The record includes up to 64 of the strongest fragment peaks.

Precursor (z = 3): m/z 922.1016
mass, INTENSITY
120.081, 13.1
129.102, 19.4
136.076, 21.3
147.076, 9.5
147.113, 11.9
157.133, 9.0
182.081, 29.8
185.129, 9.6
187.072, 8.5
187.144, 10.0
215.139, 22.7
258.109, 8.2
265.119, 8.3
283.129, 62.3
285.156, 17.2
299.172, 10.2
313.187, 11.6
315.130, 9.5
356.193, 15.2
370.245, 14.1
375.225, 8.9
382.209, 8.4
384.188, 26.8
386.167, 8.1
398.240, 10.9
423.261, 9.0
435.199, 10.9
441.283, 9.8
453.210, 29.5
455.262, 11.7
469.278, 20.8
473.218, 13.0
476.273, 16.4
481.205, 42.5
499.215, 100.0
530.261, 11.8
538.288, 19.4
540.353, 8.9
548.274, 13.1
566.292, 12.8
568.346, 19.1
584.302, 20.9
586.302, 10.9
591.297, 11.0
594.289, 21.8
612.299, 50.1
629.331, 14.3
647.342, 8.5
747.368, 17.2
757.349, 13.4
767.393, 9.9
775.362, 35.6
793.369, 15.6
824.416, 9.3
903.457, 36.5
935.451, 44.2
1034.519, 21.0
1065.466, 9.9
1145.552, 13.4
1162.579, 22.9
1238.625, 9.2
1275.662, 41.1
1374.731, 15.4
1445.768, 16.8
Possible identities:
1. IAQC(+57.02)LFTDNQGEEHQVAGEQIITY (0.90)
Error: +0.7 ppm
Matched intensity: 16%
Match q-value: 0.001
Neutral mass: 2763.283 Da
Specificity: one end was not made by the enzyme
What each peak is: y2 = 283.13, y1 = 182.08, immonium Y = 136.08, immonium F = 120.08, b4 = 473.22, b3 = 313.19, b5 = 586.30, b2 = 185.13, a2 = 157.13, y2-H2O = 265.12

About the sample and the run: The digest was prepared with trypsin. Peptides were fragmented with HCD and the spectra were recorded on Orbitrap Exploris 480.